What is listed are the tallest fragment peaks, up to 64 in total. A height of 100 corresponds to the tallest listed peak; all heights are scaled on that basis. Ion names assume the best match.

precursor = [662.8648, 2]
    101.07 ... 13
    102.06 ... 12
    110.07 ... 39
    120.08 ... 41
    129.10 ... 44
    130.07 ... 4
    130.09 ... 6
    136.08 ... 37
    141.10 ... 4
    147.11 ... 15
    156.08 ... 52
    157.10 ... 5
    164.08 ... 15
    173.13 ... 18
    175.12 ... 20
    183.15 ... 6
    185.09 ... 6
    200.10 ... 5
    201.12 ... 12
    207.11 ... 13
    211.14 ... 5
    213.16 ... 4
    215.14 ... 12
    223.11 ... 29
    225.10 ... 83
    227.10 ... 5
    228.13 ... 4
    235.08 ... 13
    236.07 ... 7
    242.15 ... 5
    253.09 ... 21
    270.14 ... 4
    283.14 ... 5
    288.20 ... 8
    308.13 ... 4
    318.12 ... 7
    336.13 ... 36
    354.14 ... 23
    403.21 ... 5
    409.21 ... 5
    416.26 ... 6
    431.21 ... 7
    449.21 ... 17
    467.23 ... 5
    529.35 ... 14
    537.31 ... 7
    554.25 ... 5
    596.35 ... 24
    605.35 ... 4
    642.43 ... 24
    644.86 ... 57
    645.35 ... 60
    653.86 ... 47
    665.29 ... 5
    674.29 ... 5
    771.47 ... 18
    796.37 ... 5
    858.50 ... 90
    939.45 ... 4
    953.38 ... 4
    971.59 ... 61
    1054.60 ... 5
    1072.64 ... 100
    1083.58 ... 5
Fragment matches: y(1) (175.12); y(2) (288.20); y(3) (416.26); y(4) (529.35); y(5) (642.43); y(6) (771.47); y(7) (858.50); y(8) (971.59); y(9) (1072.64); y(10) 2+ (605.35); b(2) (253.09); b(3) (354.14); b(4) (467.23); b(5) (554.25); y(10)-H2O 2+ (596.35); b(2)-H2O (235.08); b(2)-NH3 (236.07); b(3)-H2O (336.13); b(4)-H2O (449.21); b(6)-H2O (665.29); a(2) (225.10); p-H2O 2+ (653.86); internal LS-CO (173.13); internal LS (201.12); internal TL (215.14); imm Q (101.07); imm E (102.06); imm H (110.07)
Candidates, best first:
- N[Deamidated]HTLSELLQLR (confidence 0.99)
Molecular formula: C57H97N17O19
Calculated monoisotopic mass: 1323.7147 Da
Precursor mass error: +0.3 ppm
Cleavages seen: 10 of 10
From protein: E3 ubiquitin-protein ligase TRIM47 (TRIM47, Q96LD4)
Position in protein: 70-80
Taxon: Homo sapiens

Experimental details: The sample comes from Homo sapiens. Precursor fragmentation: HCD.